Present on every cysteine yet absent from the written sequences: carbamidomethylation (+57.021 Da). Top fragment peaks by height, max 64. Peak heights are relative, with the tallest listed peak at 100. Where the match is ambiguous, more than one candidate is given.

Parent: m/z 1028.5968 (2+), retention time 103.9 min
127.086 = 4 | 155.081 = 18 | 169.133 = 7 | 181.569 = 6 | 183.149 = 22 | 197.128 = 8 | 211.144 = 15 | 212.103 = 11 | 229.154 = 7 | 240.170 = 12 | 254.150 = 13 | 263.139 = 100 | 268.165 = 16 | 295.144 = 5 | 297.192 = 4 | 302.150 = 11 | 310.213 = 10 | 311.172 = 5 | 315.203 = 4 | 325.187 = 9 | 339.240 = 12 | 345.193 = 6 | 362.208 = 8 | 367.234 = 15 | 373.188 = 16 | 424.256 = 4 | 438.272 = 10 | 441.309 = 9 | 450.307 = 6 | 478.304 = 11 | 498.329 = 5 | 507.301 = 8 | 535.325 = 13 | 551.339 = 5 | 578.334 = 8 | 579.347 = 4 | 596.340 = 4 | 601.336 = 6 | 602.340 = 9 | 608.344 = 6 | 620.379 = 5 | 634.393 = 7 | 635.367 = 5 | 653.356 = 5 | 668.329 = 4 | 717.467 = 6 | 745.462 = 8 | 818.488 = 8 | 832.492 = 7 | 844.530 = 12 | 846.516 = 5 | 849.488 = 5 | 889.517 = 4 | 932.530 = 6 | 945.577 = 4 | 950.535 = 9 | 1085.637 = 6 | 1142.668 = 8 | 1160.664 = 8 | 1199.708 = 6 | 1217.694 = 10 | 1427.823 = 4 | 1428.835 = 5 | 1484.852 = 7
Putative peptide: GTAIGPVGPVTPIGPIGPIVPF
Estimated confidence: high
Other candidates: n/a
Explained intensity: 48%
Bonds covered: 10 of 21
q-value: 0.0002
From protein: Ubiquilin-2 (UBQLN2, Q9UHD9)
Position in protein: 486-507
Order taken from the database: G1-V7, P9-V10, P12-I13, P15-I16, P18-I19, P21-F22
Identified fragments: 263.139 y2; 268.165 int(IGP); 367.234 int(IGPV); 254.150 int(GPV); 535.325 int(PIGPIG); 478.304 int(PIGPI); 212.103 b3-H2O; 310.213 int(PIV); 1217.694 b14; 950.535 b11; 325.187 b4-H2O; 1142.668 b13-H2O; 578.334 b7-H2O; 362.208 y3; 1160.664 b13; 1484.852 b17; 932.530 b11-H2O; 653.356 b8; 1428.835 b16 isotope; 311.172 int(GPVG); 849.488 b10; 596.340 b7; 1427.823 b16

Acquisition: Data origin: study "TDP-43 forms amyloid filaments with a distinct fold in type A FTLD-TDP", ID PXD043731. The origin of the sample is Homo sapiens. Proteolysis was carried out with chymotrypsin. Run on Orbitrap Eclipse, fragmented with HCD.